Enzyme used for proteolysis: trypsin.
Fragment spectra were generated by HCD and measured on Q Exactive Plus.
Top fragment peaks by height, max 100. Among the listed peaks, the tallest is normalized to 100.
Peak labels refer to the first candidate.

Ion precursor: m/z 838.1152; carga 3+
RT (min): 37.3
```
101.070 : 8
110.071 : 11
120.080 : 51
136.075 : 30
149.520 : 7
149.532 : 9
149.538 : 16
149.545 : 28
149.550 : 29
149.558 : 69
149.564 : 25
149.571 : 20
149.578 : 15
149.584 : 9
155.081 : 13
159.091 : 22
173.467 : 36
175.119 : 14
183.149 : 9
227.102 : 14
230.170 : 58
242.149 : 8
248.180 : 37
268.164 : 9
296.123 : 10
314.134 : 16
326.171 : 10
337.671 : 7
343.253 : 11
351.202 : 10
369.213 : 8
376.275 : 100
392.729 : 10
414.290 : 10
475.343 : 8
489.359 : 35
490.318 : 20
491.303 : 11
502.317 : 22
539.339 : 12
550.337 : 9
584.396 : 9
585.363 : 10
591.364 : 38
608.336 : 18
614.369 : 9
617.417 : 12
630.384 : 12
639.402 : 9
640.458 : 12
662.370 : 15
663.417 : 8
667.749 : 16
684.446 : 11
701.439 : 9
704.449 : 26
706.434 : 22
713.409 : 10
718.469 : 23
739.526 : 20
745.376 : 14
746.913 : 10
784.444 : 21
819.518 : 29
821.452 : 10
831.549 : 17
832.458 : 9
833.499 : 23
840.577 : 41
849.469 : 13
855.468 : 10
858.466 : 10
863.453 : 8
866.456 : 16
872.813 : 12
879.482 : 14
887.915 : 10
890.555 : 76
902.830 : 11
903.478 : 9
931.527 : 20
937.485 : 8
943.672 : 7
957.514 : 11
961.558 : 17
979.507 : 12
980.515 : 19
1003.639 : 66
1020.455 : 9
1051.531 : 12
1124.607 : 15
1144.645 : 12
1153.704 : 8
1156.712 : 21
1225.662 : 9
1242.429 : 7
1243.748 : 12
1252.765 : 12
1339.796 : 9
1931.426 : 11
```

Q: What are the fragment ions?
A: Imm-F 120.080 | whole tag 230.170 | y1 376.275 | y2 491.303 | y4 662.370 | b5 713.409 | b6 784.444 | y6 866.456 | b7 931.527 | y7 937.485 | y8 1051.531 | b9 1144.645

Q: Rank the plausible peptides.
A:
* (+229.16)-NNLAAAFVNAFVNAGFGNDK(+229.16) - very strong

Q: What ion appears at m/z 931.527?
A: mz=931.527; ion=b7; description=the first 7 residues (NNLAAAF), charge 1+

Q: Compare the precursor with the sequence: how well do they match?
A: The theoretical value, m/z 838.1165, yields a relative error of -1.5 ppm.

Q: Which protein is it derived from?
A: 26S proteasome regulatory subunit RPN1 (CTHT_0033320, G0S5K9, Chaetomium thermophilum), residues 374 to 393.

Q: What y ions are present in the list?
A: y1, y2, y4, y6, y7 and y8.